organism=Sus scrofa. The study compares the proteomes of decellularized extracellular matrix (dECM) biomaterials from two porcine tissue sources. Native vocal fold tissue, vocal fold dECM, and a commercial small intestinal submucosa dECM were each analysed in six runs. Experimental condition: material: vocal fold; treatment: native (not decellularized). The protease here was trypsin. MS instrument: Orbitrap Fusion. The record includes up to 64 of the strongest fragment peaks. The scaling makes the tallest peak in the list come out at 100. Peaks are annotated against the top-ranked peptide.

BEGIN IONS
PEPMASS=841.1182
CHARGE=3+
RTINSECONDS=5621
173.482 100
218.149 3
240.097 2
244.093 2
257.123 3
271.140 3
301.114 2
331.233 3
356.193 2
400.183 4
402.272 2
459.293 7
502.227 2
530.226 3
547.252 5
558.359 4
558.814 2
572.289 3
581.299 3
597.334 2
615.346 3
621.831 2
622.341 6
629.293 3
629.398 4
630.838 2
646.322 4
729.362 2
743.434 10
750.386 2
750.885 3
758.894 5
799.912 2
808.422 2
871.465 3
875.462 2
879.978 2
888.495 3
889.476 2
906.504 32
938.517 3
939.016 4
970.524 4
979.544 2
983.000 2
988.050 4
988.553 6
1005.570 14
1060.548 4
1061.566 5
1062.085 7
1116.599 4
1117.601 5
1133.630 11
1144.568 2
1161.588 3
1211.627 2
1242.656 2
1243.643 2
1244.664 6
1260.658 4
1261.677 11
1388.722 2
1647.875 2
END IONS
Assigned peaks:
- y2, 218.15
- y3, 331.23
- y4, 402.27
- y5, 459.29
- y6, 558.36
- y7, 629.40
- y8, 743.43
- y9, 906.50
- y10, 1005.57
- y11, 1133.63
- y12, 1261.68
- y18^2, 938.52
- y19^2, 988.05
- y23^2, 1211.63
- b3, 271.14
- b4, 400.18
- b5, 547.25
- b6, 646.32
- b8, 875.46
- b10, 1060.55
- b11, 1161.59
- b11^2, 581.30
- b12, 1260.66
- b12^2, 630.84
- b13, 1388.72
- b14^2, 758.89
- b15^2, 808.42
- y9-NH3, 889.48
- y10-NH3, 988.55
- y11-NH3, 1116.60
- y11-NH3^2, 558.81
- y12-NH3, 1244.66
- y19-NH3^2, 979.54
- y21-NH3^2, 1117.60
- b5-NH3, 530.23
- b6-NH3, 629.29
- b7-H2O, 729.36
- b11-NH3, 1144.57
- b11-H2O^2, 572.29
- b12-H2O, 1242.66
- b12-NH3, 1243.64
- b12-H2O^2, 621.83
- b14-NH3^2, 750.39
- b15-NH3^2, 799.91
- NE internal, 244.09
- QQ internal, 257.12
- GNE internal, 301.11
- VQQ internal, 356.19
- b14-NH3^2 iso1, 750.89
- y18^2 iso1, 939.02
Proposed peptides:
1) VGNEFVTKGQTVQQVYNAVGALAK | 99%
Formula: C112H181N31O35
Calculated mass: 2520.3336 Da
Share of listed intensity explained: 60%
Bonds covered: 19 of 23
Precursor neutral mass: 2520.333 Da